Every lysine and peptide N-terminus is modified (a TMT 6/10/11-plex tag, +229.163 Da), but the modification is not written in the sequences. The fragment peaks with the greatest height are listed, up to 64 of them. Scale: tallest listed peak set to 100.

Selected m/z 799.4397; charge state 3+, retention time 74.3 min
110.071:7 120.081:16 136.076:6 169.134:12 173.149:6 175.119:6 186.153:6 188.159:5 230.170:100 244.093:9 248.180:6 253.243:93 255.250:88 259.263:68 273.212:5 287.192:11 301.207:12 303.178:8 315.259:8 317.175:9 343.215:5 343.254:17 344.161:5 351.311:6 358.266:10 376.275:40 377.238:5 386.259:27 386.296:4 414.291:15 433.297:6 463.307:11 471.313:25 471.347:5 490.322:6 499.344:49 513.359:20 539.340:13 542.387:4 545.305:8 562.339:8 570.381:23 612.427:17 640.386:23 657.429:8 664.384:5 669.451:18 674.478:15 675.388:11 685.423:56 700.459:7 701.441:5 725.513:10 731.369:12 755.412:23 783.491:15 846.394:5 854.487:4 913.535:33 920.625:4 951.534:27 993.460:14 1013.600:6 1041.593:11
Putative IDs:
* GVIWLDQVSAM(ox)PVDTYK	0.99
Formula: C104[13C]8H176N22[15N]2O31S; Error: +4.6 ppm; Explained intensity: 41%; Bond coverage: 12 of 16; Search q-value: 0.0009; Residues whose order the peaks leave open: L5-D6, V8-M11
Interpreted peaks: [(136.076, "imm Y"), (230.170, "whole tag"), (287.192, "b(1)"), (344.161, "M(ox)PV internal"), (358.266, "a(2)"), (376.275, "y(1)"), (386.259, "b(2)"), (471.347, "a(3)"), (499.344, "b(3)"), (539.340, "y(2)"), (640.386, "y(3)"), (657.429, "a(4)"), (685.423, "b(4)"), (755.412, "y(4)"), (854.487, "y(5)"), (913.535, "b(6)"), (951.534, "y(6)"), (1013.600, "a(7)"), (1041.593, "b(7)")]

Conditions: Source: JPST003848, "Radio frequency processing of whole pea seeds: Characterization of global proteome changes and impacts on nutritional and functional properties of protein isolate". Organism of origin: Lathyrus oleraceus subsp. oleraceus. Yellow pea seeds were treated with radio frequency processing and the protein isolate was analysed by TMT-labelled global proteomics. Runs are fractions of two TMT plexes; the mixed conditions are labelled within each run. Conditions of this sample: material: seed protein isolate. Digest: trypsin. Tandem mass spectra were obtained on Q Exactive.